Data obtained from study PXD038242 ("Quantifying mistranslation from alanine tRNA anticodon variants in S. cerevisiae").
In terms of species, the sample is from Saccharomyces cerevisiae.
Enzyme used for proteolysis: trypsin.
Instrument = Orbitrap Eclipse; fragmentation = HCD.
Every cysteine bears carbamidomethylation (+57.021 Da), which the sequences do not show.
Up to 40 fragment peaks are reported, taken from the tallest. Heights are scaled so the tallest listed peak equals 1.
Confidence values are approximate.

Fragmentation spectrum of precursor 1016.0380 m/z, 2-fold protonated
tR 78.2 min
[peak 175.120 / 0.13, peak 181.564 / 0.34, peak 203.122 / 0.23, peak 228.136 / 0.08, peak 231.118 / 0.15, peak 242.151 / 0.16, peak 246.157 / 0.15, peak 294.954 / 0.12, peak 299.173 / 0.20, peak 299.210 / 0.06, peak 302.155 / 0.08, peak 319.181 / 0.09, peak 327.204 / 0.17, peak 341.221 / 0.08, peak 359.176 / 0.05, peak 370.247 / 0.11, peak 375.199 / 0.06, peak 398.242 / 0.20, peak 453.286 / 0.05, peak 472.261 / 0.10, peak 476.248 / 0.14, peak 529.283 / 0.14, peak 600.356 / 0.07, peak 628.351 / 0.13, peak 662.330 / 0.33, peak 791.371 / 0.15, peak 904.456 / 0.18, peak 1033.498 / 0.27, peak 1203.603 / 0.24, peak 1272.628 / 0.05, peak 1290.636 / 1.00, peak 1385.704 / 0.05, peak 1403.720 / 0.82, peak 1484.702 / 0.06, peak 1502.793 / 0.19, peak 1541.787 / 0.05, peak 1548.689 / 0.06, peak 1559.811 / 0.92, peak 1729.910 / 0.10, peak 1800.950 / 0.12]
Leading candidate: MVAK[Acetyl]GVISK[Acetyl]ELEWTEAR
Match confidence: 90%
Could also be: none
Molecular formula: C90H147N23O28S; Error: +5.3 ppm; Backbone bonds with an ion: 15 of 16; Protein: Acetyl-CoA carboxylase (ACC1, Q00955); Organism: Saccharomyces cerevisiae; Precursor neutral mass: 2030.061 Da; Order taken from the database: M1-V2
What each peak is:
- 1290.636: y10
- 1559.811: y13
- 1403.720: y11
- 662.330: y5
- 1033.498: y8
- 1203.603: y9
- 203.122: a2
- 299.173: AK[Acetyl]G internal
- 398.242: VAK[Acetyl]G internal
- 1502.793: y12
- 904.456: y7
- 327.204: K[Acetyl]GV internal
- 242.151: AK[Acetyl] internal
- 231.118: b2
- 246.157: y2
- 791.371: y6
- 476.248: y4
- 529.283: b5
- 628.351: b6
- 175.120: y1
- 1800.950: y15
- 1729.910: y14
- 472.261: b4
- 341.221: VAK[Acetyl] internal
- 302.155: b3
- 228.136: K[Acetyl]G internal
- 600.356: a6
- 375.199: y3
- 1385.704: y11-H2O
- 1272.628: y10-H2O